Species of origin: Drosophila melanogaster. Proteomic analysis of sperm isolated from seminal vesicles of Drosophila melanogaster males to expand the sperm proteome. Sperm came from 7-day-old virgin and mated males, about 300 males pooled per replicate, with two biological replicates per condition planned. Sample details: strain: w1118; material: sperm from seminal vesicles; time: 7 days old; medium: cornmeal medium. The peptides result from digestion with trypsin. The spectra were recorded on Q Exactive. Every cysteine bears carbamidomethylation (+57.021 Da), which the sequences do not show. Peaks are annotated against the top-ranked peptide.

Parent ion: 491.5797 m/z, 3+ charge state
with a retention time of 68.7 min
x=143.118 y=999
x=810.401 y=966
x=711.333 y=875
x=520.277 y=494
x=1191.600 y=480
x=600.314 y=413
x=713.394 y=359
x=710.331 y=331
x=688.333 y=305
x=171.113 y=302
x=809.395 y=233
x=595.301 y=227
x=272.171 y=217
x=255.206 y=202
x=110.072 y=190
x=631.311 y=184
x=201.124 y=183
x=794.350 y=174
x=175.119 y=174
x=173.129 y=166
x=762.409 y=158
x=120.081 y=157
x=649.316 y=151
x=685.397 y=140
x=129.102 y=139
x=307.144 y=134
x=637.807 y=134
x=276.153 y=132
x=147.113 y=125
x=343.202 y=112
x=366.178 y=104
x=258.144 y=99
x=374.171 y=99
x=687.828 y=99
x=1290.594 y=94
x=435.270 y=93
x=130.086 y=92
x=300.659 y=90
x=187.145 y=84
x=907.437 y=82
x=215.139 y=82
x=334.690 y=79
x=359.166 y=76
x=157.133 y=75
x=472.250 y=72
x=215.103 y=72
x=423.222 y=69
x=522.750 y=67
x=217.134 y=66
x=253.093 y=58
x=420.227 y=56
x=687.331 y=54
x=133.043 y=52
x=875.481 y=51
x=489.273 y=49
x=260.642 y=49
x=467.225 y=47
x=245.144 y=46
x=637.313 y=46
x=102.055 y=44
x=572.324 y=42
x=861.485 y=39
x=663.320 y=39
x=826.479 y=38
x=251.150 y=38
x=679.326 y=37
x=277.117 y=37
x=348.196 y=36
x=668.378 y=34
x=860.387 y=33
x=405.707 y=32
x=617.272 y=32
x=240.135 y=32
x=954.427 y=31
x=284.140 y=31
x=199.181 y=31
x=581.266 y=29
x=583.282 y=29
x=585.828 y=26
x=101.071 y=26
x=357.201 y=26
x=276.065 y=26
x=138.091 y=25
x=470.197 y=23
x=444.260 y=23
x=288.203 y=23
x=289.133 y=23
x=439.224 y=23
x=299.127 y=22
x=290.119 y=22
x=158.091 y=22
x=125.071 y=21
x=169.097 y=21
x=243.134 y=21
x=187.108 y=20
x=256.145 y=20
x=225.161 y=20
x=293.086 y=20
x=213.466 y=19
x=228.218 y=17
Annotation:
147.113 y1
307.144 y2
420.227 y3
663.320 y5
794.350 y6
907.437 y7
522.750 y8++
687.331 y11++
201.124 b2
405.707 b7++
129.102 y1-H2O
130.086 y1-NH3
289.133 y2-H2O
290.119 y2-NH3
173.129 a2
102.055 Imm-E
110.072 Imm-H
133.043 Imm-C(cam)
Candidates, best first:
- VTLDHIMNELCK | 0.90
Mods: only the fixed ones
Formula: C62H105N17O20S2
Calculated mass: 1471.7163 Da
Precursor mass error: +0.6 ppm
Explained intensity: 14%
Cleavages seen: 9 of 11
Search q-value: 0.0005
Probably co-isolated: GIVDCFIR, charge 2, m/z 490.25; its peaks: b2 171.113, y1 175.119, y2 288.203, y3 435.270, y4 595.301, y5 710.331, y6 809.395